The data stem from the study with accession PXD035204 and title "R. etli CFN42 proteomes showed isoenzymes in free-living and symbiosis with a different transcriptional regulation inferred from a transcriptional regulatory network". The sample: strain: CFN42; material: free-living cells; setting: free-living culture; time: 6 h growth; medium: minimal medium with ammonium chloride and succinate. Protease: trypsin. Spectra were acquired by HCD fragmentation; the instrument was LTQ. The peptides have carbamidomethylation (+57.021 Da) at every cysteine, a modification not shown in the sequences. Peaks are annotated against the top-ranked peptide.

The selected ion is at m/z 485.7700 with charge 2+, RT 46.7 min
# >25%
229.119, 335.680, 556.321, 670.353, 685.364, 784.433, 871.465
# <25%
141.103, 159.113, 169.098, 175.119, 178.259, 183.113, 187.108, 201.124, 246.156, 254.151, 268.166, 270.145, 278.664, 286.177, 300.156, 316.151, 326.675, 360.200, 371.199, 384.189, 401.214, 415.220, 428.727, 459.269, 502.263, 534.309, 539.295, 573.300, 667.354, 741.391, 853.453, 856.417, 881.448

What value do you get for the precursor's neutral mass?
Multiplying (m/z − 1.00728) by 2 gives a neutral mass of 969.525 Da.

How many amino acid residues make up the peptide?
The peptide is 9 residues long.

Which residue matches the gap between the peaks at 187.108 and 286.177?
It works out to 99.069, which fits valine (V) (residue mass 99.068).

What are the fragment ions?
y5 556.321, y6 685.364, y7 784.433, y8 871.465, b2 187.108, b3-H2O 268.166, a2 159.113, y5++ 278.664, y1 175.119, b2-H2O 169.098, internal SVE 316.151, y6-H2O 667.354, y3 360.200, y5-NH3 539.295, y4 459.269, y8-H2O 853.453, b4 415.220, b3 286.177, y2 246.156

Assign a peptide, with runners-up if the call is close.
VSVEPVNAR
Assignment confidence: firm, 99%
Competing matches: none in contention
Further peaks fit a co-eluting peptide: LDAPATPER (2+), giving b2 229.119, b3 300.156, y3 401.214, y4 502.263, y5 573.300, y6 670.353, y7 741.391, y8 856.417